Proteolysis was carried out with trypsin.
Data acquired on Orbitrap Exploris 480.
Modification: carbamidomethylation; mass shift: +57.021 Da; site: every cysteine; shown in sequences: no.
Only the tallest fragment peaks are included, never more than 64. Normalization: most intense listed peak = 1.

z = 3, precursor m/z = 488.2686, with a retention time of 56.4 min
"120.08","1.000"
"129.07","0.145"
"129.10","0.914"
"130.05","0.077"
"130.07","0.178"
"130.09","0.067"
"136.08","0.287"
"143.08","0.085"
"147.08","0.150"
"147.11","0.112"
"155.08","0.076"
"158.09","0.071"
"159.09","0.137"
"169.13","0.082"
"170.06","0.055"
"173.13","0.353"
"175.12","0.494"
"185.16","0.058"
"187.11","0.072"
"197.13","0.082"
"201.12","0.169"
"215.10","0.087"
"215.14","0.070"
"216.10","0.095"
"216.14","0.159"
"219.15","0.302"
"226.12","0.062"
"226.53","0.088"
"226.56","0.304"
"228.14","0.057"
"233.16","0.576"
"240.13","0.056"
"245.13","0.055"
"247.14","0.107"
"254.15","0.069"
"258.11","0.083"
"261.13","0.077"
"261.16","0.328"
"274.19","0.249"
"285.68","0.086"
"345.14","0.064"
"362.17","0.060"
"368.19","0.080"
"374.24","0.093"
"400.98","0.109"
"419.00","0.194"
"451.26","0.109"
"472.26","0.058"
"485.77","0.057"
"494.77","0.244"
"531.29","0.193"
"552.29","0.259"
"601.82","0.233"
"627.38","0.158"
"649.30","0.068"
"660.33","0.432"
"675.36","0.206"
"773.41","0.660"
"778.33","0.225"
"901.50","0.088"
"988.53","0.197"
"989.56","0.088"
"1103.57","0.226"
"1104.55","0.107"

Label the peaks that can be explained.
175.12  y1 +R
531.29  y4 +QLD
660.33  y5 +E
773.41  y6 +L
901.50  y7 +K
451.26  y7 2+
988.53  y8 +S
494.77  y8 2+
1103.57  y9 +D
552.29  y9 2+
601.82  y10 2+ +V
675.36  y11 2+ +F
261.16  b2 +IF
158.09  y1-NH3
485.77  y8-H2O 2+
233.16  a2
187.11  internal-VD-CO
215.10  internal-VD
216.14  internal-SK
219.15  internal-FV-CO
247.14  internal-FV
258.11  internal-EQ
120.08  Imm-F

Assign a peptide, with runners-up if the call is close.
IFVDSKLEQLDR
Probability: 0.99

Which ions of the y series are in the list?
y1, y4, y5, y6, y7, y8, y9, y10 and y11.

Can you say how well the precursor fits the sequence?
Taking 488.2682 as the calculated m/z, the error equals +0.8 ppm.

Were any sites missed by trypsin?
1 missed, following K6.

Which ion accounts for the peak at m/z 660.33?
mz=660.33; ion=y5; description=the last 5 residues (EQLDR), charge 1+